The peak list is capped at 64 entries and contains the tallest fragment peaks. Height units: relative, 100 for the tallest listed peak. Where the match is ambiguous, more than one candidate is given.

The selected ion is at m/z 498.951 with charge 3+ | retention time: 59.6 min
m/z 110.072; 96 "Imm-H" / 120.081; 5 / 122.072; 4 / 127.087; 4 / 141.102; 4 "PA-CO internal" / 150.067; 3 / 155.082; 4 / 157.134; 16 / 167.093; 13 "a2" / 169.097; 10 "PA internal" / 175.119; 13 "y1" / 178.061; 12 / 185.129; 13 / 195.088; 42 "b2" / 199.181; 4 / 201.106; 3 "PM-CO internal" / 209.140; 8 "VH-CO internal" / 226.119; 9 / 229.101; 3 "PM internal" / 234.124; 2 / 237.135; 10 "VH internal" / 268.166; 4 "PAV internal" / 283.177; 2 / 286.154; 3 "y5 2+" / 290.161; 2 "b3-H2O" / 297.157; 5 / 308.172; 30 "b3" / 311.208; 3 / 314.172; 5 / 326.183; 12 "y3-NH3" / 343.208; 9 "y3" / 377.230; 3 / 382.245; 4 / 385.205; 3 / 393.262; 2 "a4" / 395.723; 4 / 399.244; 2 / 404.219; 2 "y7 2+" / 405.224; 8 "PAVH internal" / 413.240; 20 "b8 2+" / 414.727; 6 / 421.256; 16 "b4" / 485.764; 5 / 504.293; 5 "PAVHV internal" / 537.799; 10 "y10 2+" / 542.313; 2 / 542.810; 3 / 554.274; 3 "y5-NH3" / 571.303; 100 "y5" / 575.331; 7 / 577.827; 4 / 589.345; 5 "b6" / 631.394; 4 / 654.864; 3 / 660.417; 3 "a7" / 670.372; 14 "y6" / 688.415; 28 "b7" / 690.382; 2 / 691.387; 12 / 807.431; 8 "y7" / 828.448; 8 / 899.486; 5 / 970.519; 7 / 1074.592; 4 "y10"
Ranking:
- GHLIPAVHVPMPAR, 0.99
Modifications: none | Formula: C68H111N21O15S | Theoretical neutral mass: 1493.8289 Da | Matched intensity: 74% | Backbone bonds with an ion: 9 of 13 | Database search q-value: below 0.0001 | Source protein: ATP-dependent carboxylate-amine ligase domain protein, ATP-grasp (Pden_3552, A1B7X8) | Location: 220-233 | Protein's organism: Paracoccus denitrificans | Neutral mass: 1493.831 Da | Order not shown by the fragments: G1-H2, P5-A6, P10-M11, P12-A13
Another precursor seems to contribute: LAGPAIAAHGGAFLAR (3+), giving b2 185.129, y7 691.387, y8 828.448, y9 899.486, y10 970.519

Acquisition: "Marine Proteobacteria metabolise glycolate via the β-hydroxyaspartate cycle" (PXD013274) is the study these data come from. The sample originates from Paracoccus denitrificans PD1222. The sample: strain: PD1222; material: cells; time: mid-exponential phase; extract: SDS lysate, tryptic peptides (SP3). Digestion of the proteins employed trypsin. Run on Q Exactive.